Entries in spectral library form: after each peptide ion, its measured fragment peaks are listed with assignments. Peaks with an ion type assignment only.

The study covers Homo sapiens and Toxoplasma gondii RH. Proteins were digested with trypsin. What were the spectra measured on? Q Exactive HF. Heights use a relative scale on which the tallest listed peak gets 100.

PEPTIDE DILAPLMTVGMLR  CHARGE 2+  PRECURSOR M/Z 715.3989
1017.56  100% = y9
1088.60  21% = y10
807.42  13% = y7
1201.69  9% = y11
676.38  6% = y6
342.20  6% = b3
229.12  4% = b2
920.51  3% = y8
201.12  3% = a2
509.28  2% = y9^2
476.27  2% = y4
413.24  2% = b4
443.23  2% = PLMT internal
175.12  1% = y1
ID confidence: 0.99

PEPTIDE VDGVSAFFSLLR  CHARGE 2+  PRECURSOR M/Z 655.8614
940.53  100% = y8
782.46  18% = y6
1096.62  16% = y10
488.32  14% = y4
853.49  12% = y7
120.08  7% = F immonium
635.39  7% = y5
272.12  4% = b3
175.12  2% = y1
ID confidence: 0.99